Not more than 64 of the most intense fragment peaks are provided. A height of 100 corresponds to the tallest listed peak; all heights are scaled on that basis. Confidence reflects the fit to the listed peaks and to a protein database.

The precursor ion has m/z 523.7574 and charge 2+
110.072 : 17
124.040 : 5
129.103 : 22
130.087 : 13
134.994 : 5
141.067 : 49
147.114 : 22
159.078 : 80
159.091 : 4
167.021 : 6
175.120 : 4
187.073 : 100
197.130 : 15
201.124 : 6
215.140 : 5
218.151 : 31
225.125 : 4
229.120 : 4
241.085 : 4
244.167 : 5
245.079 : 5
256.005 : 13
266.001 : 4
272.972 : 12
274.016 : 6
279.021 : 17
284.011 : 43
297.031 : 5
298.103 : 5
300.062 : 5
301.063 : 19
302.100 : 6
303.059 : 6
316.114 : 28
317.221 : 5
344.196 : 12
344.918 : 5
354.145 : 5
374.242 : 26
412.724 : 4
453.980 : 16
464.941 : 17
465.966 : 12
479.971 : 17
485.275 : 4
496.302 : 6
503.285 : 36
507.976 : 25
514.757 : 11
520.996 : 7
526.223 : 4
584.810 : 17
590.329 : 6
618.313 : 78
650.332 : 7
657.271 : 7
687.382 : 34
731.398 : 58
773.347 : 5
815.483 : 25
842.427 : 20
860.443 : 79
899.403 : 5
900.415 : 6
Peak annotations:
y1 +K	147.114
y2 +A	218.151
y3 +V	317.221
y4 +G	374.242
y5 +E	503.285
y6 +D	618.313
y7 +L	731.398
y8 +E	860.443
b2 +GE	187.073
b3 +E	316.114
y1-H2O	129.103
y1-NH3	130.087
y2-NH3	201.124
y5-H2O	485.275
y8-H2O	842.427
b3-H2O	298.103
b5-H2O	526.223
a2	159.078
precursor-H2O++	514.757
internal LD	229.120
internal DE	245.079
internal DEG	302.100
Possible peptides:
  GEELDEGVAK [99%]
Molecular formula: C43H71N11O19
Calculated monoisotopic mass: 1045.4928 Da
Error: +7.1 ppm
Intensity explained: 57%
Bonds covered: 8 of 9
Protein: Leucine-rich repeat flightless-interacting protein 1 (LRRFIP1, Q32MZ4)
Neutral mass: 1045.500 Da
Stretches of unproven order: G1-E2

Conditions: The sample originates from Homo sapiens. The method of fragmentation was HCD.